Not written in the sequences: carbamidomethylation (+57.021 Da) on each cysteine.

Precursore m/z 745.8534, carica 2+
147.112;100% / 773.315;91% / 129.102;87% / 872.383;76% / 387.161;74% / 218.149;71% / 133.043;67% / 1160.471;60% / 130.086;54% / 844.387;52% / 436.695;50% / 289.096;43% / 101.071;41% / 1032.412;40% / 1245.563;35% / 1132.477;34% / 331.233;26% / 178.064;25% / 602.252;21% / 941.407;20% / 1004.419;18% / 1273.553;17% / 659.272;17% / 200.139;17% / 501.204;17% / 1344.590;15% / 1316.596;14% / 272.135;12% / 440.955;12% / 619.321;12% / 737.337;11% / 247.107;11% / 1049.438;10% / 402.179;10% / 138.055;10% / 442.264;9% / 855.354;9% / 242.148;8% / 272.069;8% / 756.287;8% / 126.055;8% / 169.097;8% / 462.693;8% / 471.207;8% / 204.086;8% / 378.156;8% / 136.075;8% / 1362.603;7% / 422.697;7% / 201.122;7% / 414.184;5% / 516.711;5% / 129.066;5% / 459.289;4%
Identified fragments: 147.112 y1 +K | 218.149 y2 +A | 331.233 y3 +L | 459.289 y4 +Q | 619.321 y5 +C | 272.135 b2 +RD | 387.161 b3 +D | 501.204 b4 +N | 602.252 b5 +T | 659.272 b6 +G | 773.315 b7 +N | 872.383 b8 +V | 436.695 b8²⁺ | 1032.412 b9 +C | 516.711 b9²⁺ | 1160.471 b10 +Q | 1273.553 b11 +L | 1344.590 b12 +A | 129.102 y1-H2O | 130.086 y1-NH3 | 200.139 y2-H2O | 201.122 y2-NH3 | 442.264 y4-NH3 | 1316.596 y12-H2O | 756.287 b7-NH3 | 378.156 b7-H2O²⁺ | 855.354 b8-NH3 | 844.387 a8 | 1004.419 a9 | 1132.477 a10 | 1245.563 a11 | 737.337 p-NH3²⁺ | 242.148 internal-QL | 289.096 internal-CQ | 402.179 internal-CQL | 101.071 Imm-Q | 133.043 Imm-C(cam)
Ranking:
#1 RDDNTGNVCQLAK - 0.99
Modified residues: only the fixed ones | Molecular formula: C58H99N21O23S | Monoisotopic mass: 1489.6943 Da | Bonds covered: 11 of 12 | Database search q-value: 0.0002 | Source protein: Meprin A subunit alpha (Mep1a, Q64230) | Protein positions: 365-377 | Observed mass: 1489.692 Da | Order taken from the database: R1-D2

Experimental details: The origin of the sample is Rattus norvegicus. The peptides come from proteins digested with trypsin.